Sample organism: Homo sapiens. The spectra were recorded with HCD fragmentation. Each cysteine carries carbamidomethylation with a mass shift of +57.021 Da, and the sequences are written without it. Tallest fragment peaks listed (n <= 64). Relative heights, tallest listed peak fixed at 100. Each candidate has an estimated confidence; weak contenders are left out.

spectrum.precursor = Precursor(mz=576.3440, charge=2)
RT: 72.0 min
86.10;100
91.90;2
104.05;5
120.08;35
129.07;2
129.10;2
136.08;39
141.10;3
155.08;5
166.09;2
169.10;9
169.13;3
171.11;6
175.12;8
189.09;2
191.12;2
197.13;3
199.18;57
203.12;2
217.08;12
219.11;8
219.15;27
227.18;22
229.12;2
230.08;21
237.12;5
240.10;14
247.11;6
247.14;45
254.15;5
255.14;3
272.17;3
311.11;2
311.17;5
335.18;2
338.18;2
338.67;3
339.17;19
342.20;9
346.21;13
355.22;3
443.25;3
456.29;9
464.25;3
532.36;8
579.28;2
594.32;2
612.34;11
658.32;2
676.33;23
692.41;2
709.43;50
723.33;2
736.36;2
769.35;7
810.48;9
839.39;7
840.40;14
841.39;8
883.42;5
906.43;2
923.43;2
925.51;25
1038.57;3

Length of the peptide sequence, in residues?
11 amino acid residues.

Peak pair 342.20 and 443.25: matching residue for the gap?
The gap is 101.05, which matches threonine (T), residue mass 101.05.

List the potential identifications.
LLDTPGVLAPR (confidence 99%)

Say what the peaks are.
86.10 Imm-L/I
141.10 internal-AP-CO
155.08 internal-PG
169.10 internal-AP
175.12 y1
189.09 internal-DT-CO
199.18 a2
217.08 internal-DT
227.18 b2
229.12 internal-LD
254.15 internal-PGV
255.14 y2-NH3
272.17 y2
342.20 b3
355.22 y7 2+
443.25 b4
456.29 y4
692.41 y7-NH3
709.43 y7
810.48 y8
925.51 y9